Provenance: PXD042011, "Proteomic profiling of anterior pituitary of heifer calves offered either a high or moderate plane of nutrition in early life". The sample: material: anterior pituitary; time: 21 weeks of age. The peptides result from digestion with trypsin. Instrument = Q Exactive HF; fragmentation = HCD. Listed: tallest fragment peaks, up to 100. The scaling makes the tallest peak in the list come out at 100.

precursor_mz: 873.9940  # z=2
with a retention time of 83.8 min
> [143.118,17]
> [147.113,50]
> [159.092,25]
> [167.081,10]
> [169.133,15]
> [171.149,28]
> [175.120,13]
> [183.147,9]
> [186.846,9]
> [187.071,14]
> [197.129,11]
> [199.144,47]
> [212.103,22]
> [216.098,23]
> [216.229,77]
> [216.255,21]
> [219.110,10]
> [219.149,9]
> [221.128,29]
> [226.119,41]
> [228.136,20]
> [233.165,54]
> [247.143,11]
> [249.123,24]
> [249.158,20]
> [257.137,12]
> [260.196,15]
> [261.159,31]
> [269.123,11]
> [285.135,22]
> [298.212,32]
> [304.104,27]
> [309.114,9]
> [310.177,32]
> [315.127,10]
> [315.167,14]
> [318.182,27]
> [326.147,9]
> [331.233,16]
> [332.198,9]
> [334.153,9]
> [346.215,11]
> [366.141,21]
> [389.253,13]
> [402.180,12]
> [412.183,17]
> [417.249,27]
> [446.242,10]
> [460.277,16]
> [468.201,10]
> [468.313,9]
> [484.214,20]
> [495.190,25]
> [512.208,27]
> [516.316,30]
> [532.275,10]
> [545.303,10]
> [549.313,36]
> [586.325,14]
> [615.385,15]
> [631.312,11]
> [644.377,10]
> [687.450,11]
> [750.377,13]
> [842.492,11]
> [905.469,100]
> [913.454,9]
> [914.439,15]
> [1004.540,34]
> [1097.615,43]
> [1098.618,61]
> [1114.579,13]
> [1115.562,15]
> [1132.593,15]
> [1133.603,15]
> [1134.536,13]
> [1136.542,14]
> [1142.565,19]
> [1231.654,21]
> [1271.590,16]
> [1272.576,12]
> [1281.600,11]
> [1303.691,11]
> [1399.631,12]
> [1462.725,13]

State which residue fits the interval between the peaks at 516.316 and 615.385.
Gap 99.069: valine (V), residue mass 99.068.

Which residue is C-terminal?
It is lysine (K).

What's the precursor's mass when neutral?
1745.973 Da = 2 × (m/z − 1.00728).

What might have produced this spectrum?
VVVFAVQVPLYEQQK [high]

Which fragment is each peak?
y1 (147.11) | a2 (171.15) | b2 (199.14) | b3 (298.21) | int. VFA (318.18) | int. VVF (346.22) | int. VVFA (417.25) | int. FAVQ (446.24) | b5 (516.32) | y4 (532.28) | b6 (615.39) | int. PLYEQ (631.31) | y7 (905.47) | y8 (1004.54) | y9-H2O (1114.58) | y9-NH3 (1115.56) | y9 (1132.59) | y9 isotope (1133.60) | y10 (1231.65)

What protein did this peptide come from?
RNA helicase (RIGI, A0ABI0NX25), residues 366 to 380; number of other genes with the same peptide: 2.

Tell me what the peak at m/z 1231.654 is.
Assignment for m/z 1231.654: y10, i.e. the last 10 residues (VQVPLYEQQK), charge 1+.

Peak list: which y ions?
y1, y4, y7, y8, y9 and y10.

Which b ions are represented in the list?
b2, b3, b5 and b6.